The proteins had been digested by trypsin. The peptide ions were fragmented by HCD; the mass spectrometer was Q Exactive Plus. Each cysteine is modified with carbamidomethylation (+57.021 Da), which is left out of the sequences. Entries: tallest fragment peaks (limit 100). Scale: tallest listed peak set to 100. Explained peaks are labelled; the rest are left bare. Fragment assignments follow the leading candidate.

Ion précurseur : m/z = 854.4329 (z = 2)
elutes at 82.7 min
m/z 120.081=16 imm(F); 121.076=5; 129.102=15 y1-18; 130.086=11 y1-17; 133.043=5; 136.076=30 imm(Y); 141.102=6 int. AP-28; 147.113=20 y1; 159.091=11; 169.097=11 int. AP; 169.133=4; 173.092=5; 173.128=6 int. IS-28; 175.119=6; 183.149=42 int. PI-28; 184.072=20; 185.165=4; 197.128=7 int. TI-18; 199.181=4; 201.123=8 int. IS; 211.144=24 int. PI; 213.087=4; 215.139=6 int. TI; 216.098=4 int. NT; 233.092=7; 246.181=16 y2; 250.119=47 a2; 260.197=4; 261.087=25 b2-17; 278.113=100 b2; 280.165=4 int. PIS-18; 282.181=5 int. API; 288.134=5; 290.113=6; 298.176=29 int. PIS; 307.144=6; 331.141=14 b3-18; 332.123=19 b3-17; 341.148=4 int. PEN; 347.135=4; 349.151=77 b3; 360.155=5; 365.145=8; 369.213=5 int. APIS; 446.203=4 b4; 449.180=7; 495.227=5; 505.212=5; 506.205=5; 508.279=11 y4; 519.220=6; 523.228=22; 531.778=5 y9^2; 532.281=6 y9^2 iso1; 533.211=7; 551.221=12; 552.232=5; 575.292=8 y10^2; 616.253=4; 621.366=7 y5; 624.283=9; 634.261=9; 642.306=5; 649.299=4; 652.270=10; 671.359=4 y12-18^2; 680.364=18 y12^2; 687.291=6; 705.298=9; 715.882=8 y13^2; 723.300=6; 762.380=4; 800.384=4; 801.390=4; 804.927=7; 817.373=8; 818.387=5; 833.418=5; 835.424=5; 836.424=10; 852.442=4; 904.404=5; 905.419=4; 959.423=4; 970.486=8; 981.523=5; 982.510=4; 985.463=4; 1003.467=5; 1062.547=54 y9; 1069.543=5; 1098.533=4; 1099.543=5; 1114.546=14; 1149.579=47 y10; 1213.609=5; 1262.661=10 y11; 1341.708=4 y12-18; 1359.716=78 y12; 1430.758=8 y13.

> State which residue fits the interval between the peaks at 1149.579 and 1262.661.
The residue matching the gap of 113.082 is leucine or isoleucine (L/I), residue mass 113.084.

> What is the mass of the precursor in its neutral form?
Taking the proton mass 1.00728 off the m/z and then multiplying by 2 gives 1706.851 Da.

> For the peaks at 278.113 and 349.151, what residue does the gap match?
Gap: 71.038 | Match: alanine (A) | Residue mass: 71.037

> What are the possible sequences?
#1 NYAPISPENTIFDVK (prob. 0.99)

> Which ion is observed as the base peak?
The peak at m/z 278.113 comes from b2, that is, the first 2 residues (NY), charge 1+.